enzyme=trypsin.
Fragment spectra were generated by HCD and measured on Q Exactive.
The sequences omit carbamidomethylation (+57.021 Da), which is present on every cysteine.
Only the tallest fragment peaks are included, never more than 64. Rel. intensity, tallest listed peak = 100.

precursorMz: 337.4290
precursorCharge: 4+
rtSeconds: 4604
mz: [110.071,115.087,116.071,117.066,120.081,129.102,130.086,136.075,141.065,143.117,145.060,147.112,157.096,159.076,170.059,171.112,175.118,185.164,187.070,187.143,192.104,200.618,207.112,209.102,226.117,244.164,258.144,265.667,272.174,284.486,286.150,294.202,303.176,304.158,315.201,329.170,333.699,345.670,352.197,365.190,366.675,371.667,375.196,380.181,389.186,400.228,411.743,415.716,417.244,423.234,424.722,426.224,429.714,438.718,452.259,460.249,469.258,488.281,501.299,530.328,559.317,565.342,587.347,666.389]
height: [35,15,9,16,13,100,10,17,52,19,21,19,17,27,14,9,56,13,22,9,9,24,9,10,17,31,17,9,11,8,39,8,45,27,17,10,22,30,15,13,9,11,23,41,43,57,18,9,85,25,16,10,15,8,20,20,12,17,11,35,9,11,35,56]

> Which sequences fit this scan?
KNYFHSVAPQR
Confidence in the match: 99%

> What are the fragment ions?
mz,ion
400.228,y3
175.118,y1
303.176,y2
389.186,b6(2+)
380.181,b6-H2O(2+)
286.150,y2-NH3
110.071,imm H
345.670,b5(2+)
200.618,y3(2+)
136.075,imm Y
258.144,SVA internal
226.117,b2-NH3
429.714,b7-H2O(2+)
120.081,imm F
192.104,y3-NH3(2+)
438.718,b7(2+)
Looks chimeric with: ADGVTLHAPK (3+, m/z 336.85): y1 147.112, b2 187.070, y2 244.164, y3 315.201, y4 452.259, y5 565.342, y6 666.389